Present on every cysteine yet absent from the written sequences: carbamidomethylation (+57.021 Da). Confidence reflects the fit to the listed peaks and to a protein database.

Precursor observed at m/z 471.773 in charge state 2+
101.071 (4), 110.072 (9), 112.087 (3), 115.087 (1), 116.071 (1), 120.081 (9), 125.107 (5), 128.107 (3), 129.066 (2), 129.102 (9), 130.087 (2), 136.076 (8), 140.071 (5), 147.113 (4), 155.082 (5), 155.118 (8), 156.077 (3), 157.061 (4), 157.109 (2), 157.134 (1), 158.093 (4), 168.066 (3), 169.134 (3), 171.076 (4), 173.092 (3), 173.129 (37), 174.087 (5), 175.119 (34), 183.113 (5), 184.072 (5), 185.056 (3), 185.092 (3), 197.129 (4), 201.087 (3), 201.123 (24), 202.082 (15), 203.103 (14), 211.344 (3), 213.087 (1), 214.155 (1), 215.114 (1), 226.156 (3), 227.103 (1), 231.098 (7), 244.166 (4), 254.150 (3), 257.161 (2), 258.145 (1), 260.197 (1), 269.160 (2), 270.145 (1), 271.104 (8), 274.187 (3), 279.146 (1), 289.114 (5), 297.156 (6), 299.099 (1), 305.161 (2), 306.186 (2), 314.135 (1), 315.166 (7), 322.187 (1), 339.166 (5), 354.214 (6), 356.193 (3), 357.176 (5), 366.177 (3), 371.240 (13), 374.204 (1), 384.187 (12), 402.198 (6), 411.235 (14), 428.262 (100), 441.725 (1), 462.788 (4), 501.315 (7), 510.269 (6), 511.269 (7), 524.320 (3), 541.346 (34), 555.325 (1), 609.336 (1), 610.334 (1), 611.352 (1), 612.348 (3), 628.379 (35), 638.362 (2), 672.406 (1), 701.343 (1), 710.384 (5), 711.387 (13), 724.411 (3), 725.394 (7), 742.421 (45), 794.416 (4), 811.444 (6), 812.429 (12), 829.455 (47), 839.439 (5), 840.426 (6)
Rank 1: LSNSIGPVR
Confidence: firm, 99%
Modifications: none
Chemical formula: C40H71N13O13
Calculated mass: 941.5294 Da
Intensity explained: 69%
Protein match: Nidogen-1 (NID1, P14543)
Residues: 653-661
Taxon: Homo sapiens
Observed mass: 941.531 Da
Cleavage: one end was not made by the enzyme
Order taken from the database: none
Marked peaks:
| m/z | ion |
|---|---|
| 175.119 | y1 |
| 274.187 | y2 |
| 371.240 | y3 |
| 428.262 | y4 |
| 541.346 | y5 |
| 628.379 | y6 |
| 742.421 | y7 |
| 829.455 | y8 |
| 201.123 | b2 |
| 315.166 | b3 |
| 402.198 | b4 |
| 157.109 | y1-H2O |
| 158.093 | y1-NH3 |
| 257.161 | y2-NH3 |
| 354.214 | y3-NH3 |
| 411.235 | y4-NH3 |
| 524.320 | y5-NH3 |
| 611.352 | y6-NH3 |
| 724.411 | y7-H2O |
| 725.394 | y7-NH3 |
| 811.444 | y8-H2O |
| 812.429 | y8-NH3 |
| 183.113 | b2-H2O |
| 297.156 | b3-H2O |
| 384.187 | b4-H2O |
| 173.129 | a2 |
| 374.204 | a4 |
| 155.082 | int(GP) |
| 169.134 | int(PV-CO) |
| 174.087 | int(SN-CO) |
| 184.072 | int(SN-H2O) |
| 197.129 | int(PV) |
| 202.082 | int(SN) |
| 254.150 | int(GPV) |
| 258.145 | int(SIG) |
| 271.104 | int(SNS-H2O) |
| 289.114 | int(SNS) |
| 112.087 | Imm-R-NH3 |

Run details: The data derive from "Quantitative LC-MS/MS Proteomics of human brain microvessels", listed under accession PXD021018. The sample analysed here came from Homo sapiens. Sample conditions: material: brain microvessels; extract: tryptic peptides (FASP). Digestion enzyme: trypsin. Mass spectrometer: Q Exactive HF. Fragmentation method: HCD.